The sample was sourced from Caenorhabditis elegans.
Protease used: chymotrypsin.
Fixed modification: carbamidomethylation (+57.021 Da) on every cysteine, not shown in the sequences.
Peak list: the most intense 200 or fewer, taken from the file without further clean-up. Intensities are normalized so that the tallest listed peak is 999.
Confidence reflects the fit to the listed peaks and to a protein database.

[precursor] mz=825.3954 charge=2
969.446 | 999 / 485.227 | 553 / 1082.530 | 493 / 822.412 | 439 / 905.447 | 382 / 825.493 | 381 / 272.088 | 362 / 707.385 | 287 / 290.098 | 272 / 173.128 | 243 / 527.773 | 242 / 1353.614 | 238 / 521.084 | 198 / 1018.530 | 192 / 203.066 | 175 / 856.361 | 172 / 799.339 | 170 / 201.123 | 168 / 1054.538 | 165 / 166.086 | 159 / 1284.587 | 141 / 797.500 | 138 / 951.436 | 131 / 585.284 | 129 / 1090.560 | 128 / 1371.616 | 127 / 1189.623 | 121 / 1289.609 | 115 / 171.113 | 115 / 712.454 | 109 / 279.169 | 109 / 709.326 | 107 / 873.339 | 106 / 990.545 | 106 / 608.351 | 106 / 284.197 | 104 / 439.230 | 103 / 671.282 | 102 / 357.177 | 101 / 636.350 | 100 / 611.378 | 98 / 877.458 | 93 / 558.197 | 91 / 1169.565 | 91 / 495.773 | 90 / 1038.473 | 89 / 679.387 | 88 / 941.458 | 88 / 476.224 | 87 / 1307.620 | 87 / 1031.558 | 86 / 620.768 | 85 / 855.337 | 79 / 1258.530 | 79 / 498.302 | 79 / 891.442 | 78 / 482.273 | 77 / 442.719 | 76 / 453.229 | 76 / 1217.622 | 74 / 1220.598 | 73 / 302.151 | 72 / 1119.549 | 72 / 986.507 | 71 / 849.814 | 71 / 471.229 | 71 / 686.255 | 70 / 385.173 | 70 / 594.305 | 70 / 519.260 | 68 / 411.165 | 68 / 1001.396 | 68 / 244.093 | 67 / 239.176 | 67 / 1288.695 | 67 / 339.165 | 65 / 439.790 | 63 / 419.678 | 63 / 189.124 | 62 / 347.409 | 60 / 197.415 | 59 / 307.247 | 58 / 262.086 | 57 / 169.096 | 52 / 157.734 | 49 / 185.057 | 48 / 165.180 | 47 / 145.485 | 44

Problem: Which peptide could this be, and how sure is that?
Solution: LGLQSHADM(+15.99)ISDSLF
Confidence: confident

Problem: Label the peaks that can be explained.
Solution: 166.086 y1, 279.169 y2, 171.113 b2, 284.197 b3, 636.350 b6, 707.385 b7, 822.412 b8, 969.446 b9, 485.227 b9^2, 1082.530 b10, 1169.565 b11, 585.284 b11^2, 1284.587 b12, 1371.616 b13, 905.447 b9-64, 951.436 b9-18, 476.224 b9-18^2, 1018.530 b10-64, 1220.598 b12-64, 1307.620 b13-64, 1353.614 b13-18, 608.351 a6, 679.387 a7, 1054.538 a10, 272.088 internal SDS-18, 290.098 internal SDS, 411.165 internal SHAD

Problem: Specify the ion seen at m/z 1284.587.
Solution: m/z 1284.587 is due to b12, that is, the first 12 residues (LGLQSHADMISD), charge 1+.